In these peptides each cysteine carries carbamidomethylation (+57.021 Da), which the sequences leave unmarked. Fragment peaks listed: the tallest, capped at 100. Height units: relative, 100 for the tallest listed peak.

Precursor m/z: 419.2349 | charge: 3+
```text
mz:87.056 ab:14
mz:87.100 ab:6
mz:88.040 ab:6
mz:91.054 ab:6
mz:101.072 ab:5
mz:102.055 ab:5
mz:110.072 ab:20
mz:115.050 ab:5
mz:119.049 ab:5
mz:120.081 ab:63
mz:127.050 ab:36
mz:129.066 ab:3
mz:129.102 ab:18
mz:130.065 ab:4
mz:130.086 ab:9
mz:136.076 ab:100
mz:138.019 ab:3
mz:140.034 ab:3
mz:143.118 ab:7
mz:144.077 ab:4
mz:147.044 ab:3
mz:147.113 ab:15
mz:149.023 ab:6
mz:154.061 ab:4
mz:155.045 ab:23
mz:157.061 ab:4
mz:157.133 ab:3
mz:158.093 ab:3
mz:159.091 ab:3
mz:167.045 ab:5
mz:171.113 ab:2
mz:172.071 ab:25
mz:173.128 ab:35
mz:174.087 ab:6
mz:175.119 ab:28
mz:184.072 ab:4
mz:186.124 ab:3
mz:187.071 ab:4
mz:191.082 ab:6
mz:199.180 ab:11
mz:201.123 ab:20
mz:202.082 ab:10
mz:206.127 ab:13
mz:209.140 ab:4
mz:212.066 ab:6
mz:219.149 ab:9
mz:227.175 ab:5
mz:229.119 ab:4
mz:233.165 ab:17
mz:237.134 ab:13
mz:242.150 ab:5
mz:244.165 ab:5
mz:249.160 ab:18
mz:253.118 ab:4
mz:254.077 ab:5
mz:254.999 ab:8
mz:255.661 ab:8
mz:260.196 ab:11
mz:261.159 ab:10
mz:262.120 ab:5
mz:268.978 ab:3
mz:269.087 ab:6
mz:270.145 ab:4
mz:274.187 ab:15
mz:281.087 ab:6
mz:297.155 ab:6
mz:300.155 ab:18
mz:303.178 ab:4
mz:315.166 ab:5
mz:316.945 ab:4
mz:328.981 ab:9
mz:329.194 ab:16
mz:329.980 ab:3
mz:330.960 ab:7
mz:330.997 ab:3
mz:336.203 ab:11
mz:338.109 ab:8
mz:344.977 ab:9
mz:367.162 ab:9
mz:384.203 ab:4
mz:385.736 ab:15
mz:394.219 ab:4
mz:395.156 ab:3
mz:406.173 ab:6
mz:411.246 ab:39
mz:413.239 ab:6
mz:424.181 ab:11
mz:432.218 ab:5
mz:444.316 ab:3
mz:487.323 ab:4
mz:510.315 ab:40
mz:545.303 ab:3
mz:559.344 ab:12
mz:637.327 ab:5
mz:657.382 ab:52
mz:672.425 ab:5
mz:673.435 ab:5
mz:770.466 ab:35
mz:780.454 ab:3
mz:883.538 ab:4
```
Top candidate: GNNSILFVHVR, very high, 99%
Elemental formula: C56H90N18O15
Calculated monoisotopic mass: 1254.6833 Da
Explained intensity: 41%
Backbone bonds with an ion: 7 of 10
Precursor neutral mass: 1254.683 Da
Order not shown by the fragments: G1-N2, N3-I5
Marked peaks: y1 at 175.119, y2 at 274.187, y3 at 411.246, y3++ at 206.127, y4 at 510.315, y4++ at 255.661, y5 at 657.382, y5++ at 329.194, y6 at 770.466, y6++ at 385.736, b2 at 172.071, y1-NH3 at 158.093, y3-NH3 at 394.219, b2-H2O at 154.061, b2-NH3 at 155.045, b3-NH3 at 269.087, a2 at 144.077, internal-NSI-H2O at 297.155, internal-NSI at 315.166, internal-VHV at 336.203, internal-FVH at 384.203, imm. N at 87.056, imm. H at 110.072, imm. F at 120.081

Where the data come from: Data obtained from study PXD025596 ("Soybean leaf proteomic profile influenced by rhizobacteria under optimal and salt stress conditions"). Material from Glycine max was analysed. Soybean seeds were inoculated with the rhizobacteria Rhizobium sp. SL42, Hydrogenophaga sp. SL48, or both, with or without Bradyrhizobium japonicum, and grown under optimal or 150 mM NaCl conditions. Leaf proteomes were compared between inoculated and control plants to study growth promotion and salt stress responses. Experimental condition: material: leaf; setting: growth chamber, vermiculite; time: 28 days after planting. Proteins were subjected to digestion with trypsin. Spectra from Q Exactive HF.